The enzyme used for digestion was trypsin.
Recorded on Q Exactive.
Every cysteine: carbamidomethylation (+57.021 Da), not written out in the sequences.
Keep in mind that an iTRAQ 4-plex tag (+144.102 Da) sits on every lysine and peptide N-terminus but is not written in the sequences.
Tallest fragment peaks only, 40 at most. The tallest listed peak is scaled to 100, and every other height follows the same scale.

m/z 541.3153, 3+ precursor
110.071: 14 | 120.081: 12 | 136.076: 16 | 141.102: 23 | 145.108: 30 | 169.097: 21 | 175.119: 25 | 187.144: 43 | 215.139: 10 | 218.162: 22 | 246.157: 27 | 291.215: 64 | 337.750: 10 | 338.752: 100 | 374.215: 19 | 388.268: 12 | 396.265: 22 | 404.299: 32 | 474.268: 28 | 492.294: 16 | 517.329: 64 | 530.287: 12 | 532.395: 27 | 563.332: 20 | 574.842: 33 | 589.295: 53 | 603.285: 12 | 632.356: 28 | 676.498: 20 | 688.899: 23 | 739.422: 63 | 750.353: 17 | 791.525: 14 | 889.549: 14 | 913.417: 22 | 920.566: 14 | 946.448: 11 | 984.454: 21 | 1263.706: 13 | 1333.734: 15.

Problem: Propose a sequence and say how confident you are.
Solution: TIDDLEDKLK - 99%

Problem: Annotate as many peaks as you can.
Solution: {"tag ion": 145.108, "a1": 218.162, "b1": 246.157, "y1": 291.215, "y3^2+": 338.752, "y4^2+": 396.265, "y2": 404.299, "b3": 474.268, "y6^2+": 517.329, "y7^2+": 574.842, "b4": 589.295, "y8^2+": 632.356, "y3": 676.498, "y9^2+": 688.899, "y4": 791.525, "y5": 920.566, "b7": 946.448, "y8": 1263.706}

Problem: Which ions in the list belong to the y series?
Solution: y1, y2, y3, y4, y5, y6, y7, y8 and y9.

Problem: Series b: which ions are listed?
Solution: b1, b3, b4 and b7.

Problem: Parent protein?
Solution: Tropomyosin 3, related sequence 7 (Tpm3-rs7, D3Z2H9), residues 216 to 225 (not unique: other genes encoding it, 1).

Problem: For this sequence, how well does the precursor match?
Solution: The error is -3.6 ppm relative to the theoretical m/z of 541.3173.